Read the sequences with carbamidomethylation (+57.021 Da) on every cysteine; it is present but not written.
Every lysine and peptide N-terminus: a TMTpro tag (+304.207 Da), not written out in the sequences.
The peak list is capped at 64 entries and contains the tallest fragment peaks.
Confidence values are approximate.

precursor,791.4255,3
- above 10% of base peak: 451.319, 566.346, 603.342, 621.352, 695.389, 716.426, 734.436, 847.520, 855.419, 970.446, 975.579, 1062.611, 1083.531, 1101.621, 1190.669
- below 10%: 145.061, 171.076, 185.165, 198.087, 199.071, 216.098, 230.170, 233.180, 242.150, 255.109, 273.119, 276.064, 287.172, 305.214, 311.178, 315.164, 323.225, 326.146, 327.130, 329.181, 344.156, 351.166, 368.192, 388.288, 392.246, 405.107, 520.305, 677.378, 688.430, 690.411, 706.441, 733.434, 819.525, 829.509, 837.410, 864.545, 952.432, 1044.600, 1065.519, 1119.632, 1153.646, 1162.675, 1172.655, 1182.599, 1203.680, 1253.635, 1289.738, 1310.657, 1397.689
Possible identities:
#1 SQTIIQSGAVIDCEDK 99%
PTMs: only the fixed ones
Elemental formula: C88[13C]14H172N22[15N]4O35S
Precursor mass error: -0.1 ppm
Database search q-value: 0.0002
Measured neutral mass: 2371.255 Da
Stretches of unproven order: none
Peaks accounted for:
451.319 → y1
566.346 → y2
695.389 → y3
855.419 → y4
970.446 → y5
1083.531 → y6
1182.599 → y7
1253.635 → y8
1310.657 → y9
1397.689 → y10
392.246 → b1
520.305 → b2
621.352 → b3
734.436 → b4
847.520 → b5
975.579 → b6
1062.611 → b7
1119.632 → b8
1190.669 → b9
1289.738 → b10
677.378 → y3-H2O
837.410 → y4-H2O
952.432 → y5-H2O
1065.519 → y6-H2O
603.342 → b3-H2O
716.426 → b4-H2O
829.509 → b5-H2O
1044.600 → b7-H2O
1101.621 → b8-H2O
1172.655 → b9-H2O
706.441 → a4
819.525 → a5
1162.675 → a9
145.061 → SG internal
198.087 → QS-H2O internal
216.098 → QS internal
242.150 → IQ internal
255.109 → QSG-H2O internal
273.119 → QSG internal
276.064 → DC internal
315.164 → SGAV internal
329.181 → IQS internal
344.156 → QSGA internal
405.107 → DCE internal
305.214 → intact tag

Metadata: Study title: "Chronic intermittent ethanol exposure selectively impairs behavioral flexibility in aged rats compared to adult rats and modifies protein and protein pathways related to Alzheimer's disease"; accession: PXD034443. The sample is from Rattus norvegicus. Conditions of this sample: material: hippocampus; time: aged (70 weeks old at start); tmt mix: ethanol gavage and water gavage rats; fraction: 21. Protease for the digest: trypsin. Recorded on Q Exactive HF.